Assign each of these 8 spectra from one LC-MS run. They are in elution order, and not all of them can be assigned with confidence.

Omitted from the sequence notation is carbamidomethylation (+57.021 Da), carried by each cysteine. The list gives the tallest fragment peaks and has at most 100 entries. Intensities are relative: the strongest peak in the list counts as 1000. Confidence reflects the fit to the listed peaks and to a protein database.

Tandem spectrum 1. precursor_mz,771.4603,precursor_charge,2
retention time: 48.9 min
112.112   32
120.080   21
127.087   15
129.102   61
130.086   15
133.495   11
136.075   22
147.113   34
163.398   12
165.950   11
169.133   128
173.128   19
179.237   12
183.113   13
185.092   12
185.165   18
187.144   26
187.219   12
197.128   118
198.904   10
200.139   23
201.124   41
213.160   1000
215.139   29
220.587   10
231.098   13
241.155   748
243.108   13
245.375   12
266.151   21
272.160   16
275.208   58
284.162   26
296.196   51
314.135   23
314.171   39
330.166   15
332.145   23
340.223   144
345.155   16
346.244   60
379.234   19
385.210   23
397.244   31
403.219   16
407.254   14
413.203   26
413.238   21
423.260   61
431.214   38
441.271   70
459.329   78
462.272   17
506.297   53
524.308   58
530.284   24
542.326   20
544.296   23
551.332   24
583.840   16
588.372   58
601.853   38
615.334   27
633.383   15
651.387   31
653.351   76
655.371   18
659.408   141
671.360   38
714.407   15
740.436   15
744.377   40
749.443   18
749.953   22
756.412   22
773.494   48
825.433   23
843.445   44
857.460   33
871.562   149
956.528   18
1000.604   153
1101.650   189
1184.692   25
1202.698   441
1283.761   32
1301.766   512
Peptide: [Delta:H(2)C(2)]-TIVTTEVIAEIAKK (70%) / another sequence or form (30%)
Labelled peaks: 129.102: y1-H2O | 130.086: y1-NH3 | 147.113: y1 | 173.128: internal VT-CO | 183.113: internal VT-H2O | 200.139: internal AK | 201.124: internal VT | 213.160: a2 | 231.098: internal TE | 241.155: b2 | 275.208: y2 | 314.135: internal TTE-H2O | 314.171: internal IAE | 330.166: internal TEV | 332.145: internal TTE | 340.223: b3 | 346.244: y3 | 385.210: internal AEIA | 413.238: internal EVIA | 423.260: b4-H2O | 431.214: internal VTTE | 441.271: b4 | 459.329: y4 | 524.308: b5-H2O | 551.332: y10^2 | 588.372: y5 | 601.853: y11^2 | 651.387: y12^2 | 653.351: b6-H2O | 659.408: y6 | 671.360: b6 | 871.562: y8 | 1000.604: y9 | 1101.650: y10 | 1184.692: y11-H2O | 1202.698: y11 | 1283.761: y12-H2O | 1301.766: y12

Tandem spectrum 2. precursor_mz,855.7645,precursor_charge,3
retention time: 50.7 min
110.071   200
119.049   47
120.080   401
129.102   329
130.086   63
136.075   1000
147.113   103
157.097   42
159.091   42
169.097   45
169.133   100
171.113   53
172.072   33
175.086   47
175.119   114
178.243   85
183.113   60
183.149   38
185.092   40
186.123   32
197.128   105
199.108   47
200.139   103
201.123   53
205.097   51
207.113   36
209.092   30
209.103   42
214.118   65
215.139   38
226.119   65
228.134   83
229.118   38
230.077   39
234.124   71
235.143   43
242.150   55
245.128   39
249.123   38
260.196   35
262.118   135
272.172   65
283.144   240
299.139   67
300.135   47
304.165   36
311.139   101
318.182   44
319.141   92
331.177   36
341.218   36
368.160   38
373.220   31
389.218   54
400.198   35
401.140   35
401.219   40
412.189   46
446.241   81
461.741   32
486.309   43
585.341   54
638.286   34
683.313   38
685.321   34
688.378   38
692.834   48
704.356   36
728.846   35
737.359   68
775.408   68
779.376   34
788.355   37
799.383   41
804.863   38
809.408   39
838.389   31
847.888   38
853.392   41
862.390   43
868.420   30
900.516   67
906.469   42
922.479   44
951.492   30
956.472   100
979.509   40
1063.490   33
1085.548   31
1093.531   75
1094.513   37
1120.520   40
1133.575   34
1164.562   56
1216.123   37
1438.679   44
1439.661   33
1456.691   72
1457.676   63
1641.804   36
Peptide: YFTPVFGLAIEGNAYFSNKPW[Oxidation]K (40%) / another sequence or form (60%)
Labelled peaks: 120.080: imm. F | 129.102: y1-H2O | 130.086: y1-NH3 | 136.075: imm. Y | 147.113: y1 | 159.091: imm. W | 242.150: internal GLA | 283.144: a2 | 304.165: internal VFG | 311.139: b2 | 318.182: internal FGL | 331.177: y2-H2O | 389.218: internal FGLA | 401.219: internal PVFG | 412.189: b3 | 446.241: y3 | 461.741: y7^2 | 585.341: internal PVFGLA | 688.378: y5 | 728.846: y12^2 | 737.359: b6-H2O | 775.408: y6 | 922.479: y7 | 979.509: y17^2 | 1085.548: y8 | 1438.679: y12-H2O | 1439.661: y12-NH3 | 1456.691: y12

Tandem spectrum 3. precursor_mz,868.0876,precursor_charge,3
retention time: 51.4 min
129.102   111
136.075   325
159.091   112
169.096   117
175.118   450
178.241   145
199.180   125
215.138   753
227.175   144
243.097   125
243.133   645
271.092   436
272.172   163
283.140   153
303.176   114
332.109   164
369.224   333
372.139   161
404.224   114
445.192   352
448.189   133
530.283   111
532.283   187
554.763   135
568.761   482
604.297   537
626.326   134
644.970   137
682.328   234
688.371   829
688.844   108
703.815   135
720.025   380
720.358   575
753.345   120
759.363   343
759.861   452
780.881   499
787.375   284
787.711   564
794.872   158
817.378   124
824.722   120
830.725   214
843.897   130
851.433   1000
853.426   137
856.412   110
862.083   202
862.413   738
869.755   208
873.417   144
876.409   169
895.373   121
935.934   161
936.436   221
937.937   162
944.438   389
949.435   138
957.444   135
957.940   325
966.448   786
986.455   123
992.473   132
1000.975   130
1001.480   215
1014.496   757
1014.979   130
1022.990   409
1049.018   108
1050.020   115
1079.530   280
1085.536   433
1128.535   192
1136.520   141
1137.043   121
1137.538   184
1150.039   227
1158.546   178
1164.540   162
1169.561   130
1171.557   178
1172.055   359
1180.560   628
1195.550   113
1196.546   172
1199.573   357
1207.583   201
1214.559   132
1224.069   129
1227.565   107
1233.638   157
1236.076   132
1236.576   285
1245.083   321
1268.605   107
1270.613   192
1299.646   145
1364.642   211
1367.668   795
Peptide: IESDLLGELQVPANAYYGVQTQR with a calcium ion in place of two protons (+37.947 Da); the site is not settled (90%)
Labelled peaks: 136.075: imm. Y | 169.096: internal PA | 175.118: y1 | 199.180: internal LL-CO | 215.138: a2 | 227.175: internal LL | 243.133: b2 | 283.140: internal PAN | 303.176: y2 | 332.109: internal ESD | 404.224: y3 | 445.192: b4 | 532.283: y4 | 688.371: y6 | 787.375: y21^3 | 787.711: y21^3 M+1 | 851.433: y7 | 862.083: precursor-H2O^3 | 862.413: precursor-NH3^3 | 895.373: b8 | 937.937: y16^2 | 957.444: y17-H2O^2 | 957.940: y17-NH3^2 | 966.448: y17^2 | 1014.496: y8 | 1022.990: y18^2 | 1079.530: y19^2 | 1085.536: y9 | 1128.535: y20-NH3^2 | 1136.520: b10 | 1137.043: y20^2 | 1137.538: y20^2 M+1 | 1171.557: y21-H2O^2 | 1172.055: y21-NH3^2 | 1180.560: y21^2 | 1199.573: y10 | 1236.076: y22-H2O^2 | 1236.576: y22-NH3^2 | 1245.083: y22^2 | 1270.613: y11 | 1367.668: y12

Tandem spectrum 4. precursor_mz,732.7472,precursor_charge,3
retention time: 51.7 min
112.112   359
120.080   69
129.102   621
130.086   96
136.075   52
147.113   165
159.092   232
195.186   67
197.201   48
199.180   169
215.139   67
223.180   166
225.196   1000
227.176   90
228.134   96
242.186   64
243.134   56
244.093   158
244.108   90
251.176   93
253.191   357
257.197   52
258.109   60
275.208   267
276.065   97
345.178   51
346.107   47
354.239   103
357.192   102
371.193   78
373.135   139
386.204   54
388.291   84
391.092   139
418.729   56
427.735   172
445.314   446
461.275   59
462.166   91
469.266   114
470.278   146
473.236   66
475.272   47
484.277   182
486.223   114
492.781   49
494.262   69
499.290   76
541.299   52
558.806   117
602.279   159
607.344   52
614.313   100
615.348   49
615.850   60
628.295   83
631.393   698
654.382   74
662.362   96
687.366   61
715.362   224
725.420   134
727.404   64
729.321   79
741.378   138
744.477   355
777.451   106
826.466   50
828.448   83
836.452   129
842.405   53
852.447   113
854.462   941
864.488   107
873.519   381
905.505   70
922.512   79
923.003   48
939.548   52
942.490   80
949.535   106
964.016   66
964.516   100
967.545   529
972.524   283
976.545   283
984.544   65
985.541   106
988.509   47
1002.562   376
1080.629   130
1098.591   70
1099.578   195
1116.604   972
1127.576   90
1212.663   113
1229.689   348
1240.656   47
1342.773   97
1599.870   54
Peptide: [Delta:H(2)C(2)]-LLTDKGAEILNEEIWGLKK (70%) / another sequence or form (30%)
Labelled peaks: 112.112: a1 | 129.102: y1-H2O | 130.086: y1-NH3 | 147.113: y1 | 159.092: imm. W | 199.180: internal IL-CO | 215.139: internal LT | 225.196: a2 | 227.176: internal IL | 228.134: internal LN | 242.186: internal LK | 243.134: internal EI | 244.093: internal NE | 244.108: internal WG | 253.191: b2 | 257.197: y2-H2O | 258.109: internal GAE | 275.208: y2 | 345.178: internal TDK | 354.239: b3 | 357.192: internal IWG | 371.193: internal GAEI | 373.135: internal NEE | 386.204: internal KGAE | 388.291: y3 | 418.729: b8-H2O^2 | 427.735: b8^2 | 445.314: y4 | 469.266: b4 | 470.278: internal IWGL | 475.272: b9-H2O^2 | 484.277: b9^2 | 486.223: internal LNEE | 492.781: y8-H2O^2 | 558.806: y9^2 | 615.348: y10^2 | 615.850: y10^2 M+1 | 631.393: y5 | 654.382: b6 | 662.362: b12^2 | 725.420: b7 | 727.404: y12-H2O^2 | 744.477: y6 | 826.466: a8 | 836.452: b8-H2O | 854.462: b8 | 864.488: y15^2 | 873.519: y7 | 939.548: a9 | 949.535: b9-H2O | 964.016: y17-NH3^2 | 964.516: y17-NH3^2 M+1 | 967.545: b9 | 972.524: y17^2 | 984.544: y8-H2O | 985.541: y8-NH3 | 1002.562: y8 | 1080.629: b10 | 1098.591: y9-H2O | 1099.578: y9-NH3 | 1116.604: y9 | 1212.663: y10-NH3 | 1229.689: y10 | 1342.773: y11 | 1599.870: y14

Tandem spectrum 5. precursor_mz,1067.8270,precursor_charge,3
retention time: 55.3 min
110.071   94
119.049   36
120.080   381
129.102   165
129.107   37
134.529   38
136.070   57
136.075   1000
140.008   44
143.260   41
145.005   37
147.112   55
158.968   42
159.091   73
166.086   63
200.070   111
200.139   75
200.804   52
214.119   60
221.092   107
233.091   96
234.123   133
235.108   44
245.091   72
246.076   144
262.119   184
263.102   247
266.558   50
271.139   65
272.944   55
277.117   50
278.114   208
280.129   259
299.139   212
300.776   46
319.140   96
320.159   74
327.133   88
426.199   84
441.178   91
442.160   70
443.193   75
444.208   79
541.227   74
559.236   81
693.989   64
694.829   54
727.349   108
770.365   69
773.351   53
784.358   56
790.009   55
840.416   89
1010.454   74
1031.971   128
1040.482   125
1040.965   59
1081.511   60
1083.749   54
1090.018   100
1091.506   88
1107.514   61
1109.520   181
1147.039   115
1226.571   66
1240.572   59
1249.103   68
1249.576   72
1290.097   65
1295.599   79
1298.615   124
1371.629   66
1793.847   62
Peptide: EDKADKDAHVWGVNLDGNN[Deamidated]VNFGVYYNF (40%) / EDKADKDAHVWGVNLDGN[Deamidated]NVNFGVYYNF (30%) / EDKADKDAHVWGVN[Deamidated]LDGNNVNFGVYYNF (15%) / another sequence or form (15%)
Labelled peaks for the leading candidate: 110.071: imm. H | 120.080: imm. F | 136.075: imm. Y | 159.091: imm. W | 166.086: y1 | 200.139: internal KA | 214.119: internal VN | 262.119: y2-H2O | 263.102: y2-NH3 | 271.139: internal GVN | 278.114: internal YN | 280.129: y2 | 299.139: internal YY-CO | 319.140: internal NFG | 320.159: internal GVY | 327.133: internal YY | 426.199: b4-H2O | 441.178: internal YYN | 443.193: y3 | 444.208: b4 | 541.227: b5-H2O | 559.236: b5 | 784.358: b7-H2O | 1010.454: b9 | 1031.971: b19-NH3^2 | 1040.482: b19^2 | 1090.018: b20^2 | 1091.506: b10-H2O | 1109.520: b10 | 1147.039: b21^2 | 1240.572: b23-NH3^2 | 1290.097: b24-NH3^2 | 1295.599: b11 | 1298.615: b24^2 | 1371.629: b25-NH3^2 | 1793.847: b16

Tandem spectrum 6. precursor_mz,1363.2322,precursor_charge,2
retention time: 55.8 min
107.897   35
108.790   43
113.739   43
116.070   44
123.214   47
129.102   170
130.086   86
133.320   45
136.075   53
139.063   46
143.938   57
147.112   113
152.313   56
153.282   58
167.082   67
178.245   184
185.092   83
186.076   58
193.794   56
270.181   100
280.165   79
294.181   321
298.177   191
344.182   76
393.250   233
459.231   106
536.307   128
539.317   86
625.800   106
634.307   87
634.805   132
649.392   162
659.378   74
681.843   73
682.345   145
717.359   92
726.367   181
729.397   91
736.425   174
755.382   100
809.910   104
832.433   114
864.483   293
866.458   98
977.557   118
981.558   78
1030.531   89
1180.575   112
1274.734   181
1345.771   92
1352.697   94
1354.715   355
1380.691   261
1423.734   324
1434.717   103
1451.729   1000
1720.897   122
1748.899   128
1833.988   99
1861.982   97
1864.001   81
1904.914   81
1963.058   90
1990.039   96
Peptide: QSSRPYLFSNSLAPSIIGASLE[Methyl]VFK (90%)
Molecular formula: C125H197N31O37
Intensity explained: 72%
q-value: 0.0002
Organism: Prevotella intermedia
Labelled peaks: 129.102: y1-H2O | 130.086: y1-NH3 | 136.075: imm. Y | 147.112: y1 | 167.082: internal PS-H2O | 185.092: internal PS | 280.165: internal PSI-H2O | 294.181: y2 | 298.177: internal PSI | 344.182: internal SLE[Methyl] | 393.250: y3 | 459.231: b4 | 536.307: y4 | 539.317: internal PSIIGA | 649.392: y5 | 681.843: b12-H2O^2 | 717.359: b13-H2O^2 | 726.367: b13^2 | 736.425: y6 | 832.433: b7 | 864.483: y8 | 1030.531: b20-NH3^2 | 1180.575: b10 | 1274.734: y12 | 1345.771: y13 | 1352.697: a12 | 1354.715: precursor-NH3^2 | 1380.691: b12 | 1423.734: a13 | 1451.729: b13 | 1720.897: a16 | 1748.899: b16 | 1833.988: a17 | 1861.982: b17 | 1990.039: b19

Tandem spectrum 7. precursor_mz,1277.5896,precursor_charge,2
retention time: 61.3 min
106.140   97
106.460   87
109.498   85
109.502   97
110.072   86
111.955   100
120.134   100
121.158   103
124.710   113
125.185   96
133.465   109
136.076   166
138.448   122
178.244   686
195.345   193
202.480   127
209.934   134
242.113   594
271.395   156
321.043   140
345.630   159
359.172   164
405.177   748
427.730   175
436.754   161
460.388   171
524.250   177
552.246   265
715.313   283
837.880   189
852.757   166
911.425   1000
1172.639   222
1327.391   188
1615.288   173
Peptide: [Delta:H(2)C(2)]-SQYFYIDNDMINIPFNYQDK (40%) / another sequence or form (60%)
Labelled peaks: 136.076: imm. Y | 242.113: b2 | 359.172: internal MIN | 405.177: b3 | 524.250: a4 | 552.246: b4 | 715.313: b5 | 911.425: y7

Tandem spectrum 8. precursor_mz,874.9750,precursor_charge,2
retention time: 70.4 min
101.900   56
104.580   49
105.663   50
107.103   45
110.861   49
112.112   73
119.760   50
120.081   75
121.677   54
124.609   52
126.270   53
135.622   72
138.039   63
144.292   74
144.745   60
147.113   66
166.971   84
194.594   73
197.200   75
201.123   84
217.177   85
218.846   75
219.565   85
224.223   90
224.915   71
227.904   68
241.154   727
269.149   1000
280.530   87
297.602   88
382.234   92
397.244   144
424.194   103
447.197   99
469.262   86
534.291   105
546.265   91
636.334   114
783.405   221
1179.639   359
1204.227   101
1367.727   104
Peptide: [Delta:H(2)C(2)]-ELISTPISVFFNIDK (90%)
Intensity explained: 59%
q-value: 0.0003
Labelled peaks: 120.081: imm. F | 147.113: y1 | 201.123: internal IS | 241.154: a2 | 269.149: b2 | 382.234: b3 | 397.244: internal PISV | 469.262: b4 | 636.334: y5 | 783.405: y6 | 1179.639: y10 | 1367.727: y12

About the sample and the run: Organism(s): Prevotella intermedia ATCC 25611 = DSM 20706. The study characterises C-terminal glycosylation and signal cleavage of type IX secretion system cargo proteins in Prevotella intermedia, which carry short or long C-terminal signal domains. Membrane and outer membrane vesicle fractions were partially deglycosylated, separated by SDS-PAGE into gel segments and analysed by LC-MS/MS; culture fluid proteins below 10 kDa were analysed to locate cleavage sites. Sample details: strain: ATCC 25611; medium: brain-heart infusion and tryptic soy broth with hemin, vitamin K and cysteine; time: 24 h growth. Proteins were cut into peptides with trypsin. Mass spectrometer used: Orbitrap Fusion Lumos.